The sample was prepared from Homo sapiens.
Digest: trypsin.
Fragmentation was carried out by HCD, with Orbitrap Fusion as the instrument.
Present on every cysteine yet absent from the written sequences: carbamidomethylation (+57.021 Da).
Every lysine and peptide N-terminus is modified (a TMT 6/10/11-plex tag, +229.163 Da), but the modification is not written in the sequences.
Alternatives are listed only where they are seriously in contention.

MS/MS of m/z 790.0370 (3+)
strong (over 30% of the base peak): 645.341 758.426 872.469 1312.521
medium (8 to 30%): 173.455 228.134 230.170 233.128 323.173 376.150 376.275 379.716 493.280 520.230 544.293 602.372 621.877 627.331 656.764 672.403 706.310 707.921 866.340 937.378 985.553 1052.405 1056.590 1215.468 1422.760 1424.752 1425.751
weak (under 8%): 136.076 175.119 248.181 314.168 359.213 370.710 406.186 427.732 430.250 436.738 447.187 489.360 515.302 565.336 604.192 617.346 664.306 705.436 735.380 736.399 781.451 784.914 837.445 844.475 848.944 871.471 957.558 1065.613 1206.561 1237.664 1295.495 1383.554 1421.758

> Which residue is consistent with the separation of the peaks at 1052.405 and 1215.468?
The spacing comes out at 163.063. That corresponds to tyrosine (Y), residue mass 163.063.

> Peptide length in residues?
Residue count: 18.

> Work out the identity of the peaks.
m/z 175.119: y1 +R
m/z 406.186: y3 +AC
m/z 520.230: y4 +N
m/z 706.310: y5 +W
m/z 866.340: y6 +C
m/z 937.378: y7 +A
m/z 1052.405: y8 +D
m/z 1215.468: y9 +Y
m/z 1312.521: y10 +P
m/z 656.764: y10(2+)
m/z 1383.554: y11 +A
m/z 359.213: b1 +E
m/z 430.250: b2 +A
m/z 544.293: b3 +N
m/z 645.341: b4 +T
m/z 758.426: b5 +L
m/z 872.469: b6 +N
m/z 985.553: b7 +L
m/z 1056.590: b8 +A
m/z 1295.495: y10-NH3
m/z 627.331: b4-H2O
m/z 617.346: a4
m/z 844.475: a6
m/z 957.558: a7
m/z 228.134: int LN
m/z 376.150: int PYD
m/z 447.187: int APYD
m/z 136.076: imm(Y)
m/z 230.170: intact tag

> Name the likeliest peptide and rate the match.
EANTLNLAPYDACWNACR
Est. probability: 0.99

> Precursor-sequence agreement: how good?
Error -2.0 ppm vs. calculated m/z 790.0386.

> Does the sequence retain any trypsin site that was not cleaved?
No.

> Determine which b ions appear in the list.
b1, b2, b3, b4, b5, b6, b7 and b8.

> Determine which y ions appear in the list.
y1, y3, y4, y5, y6, y7, y8, y9, y10 and y11.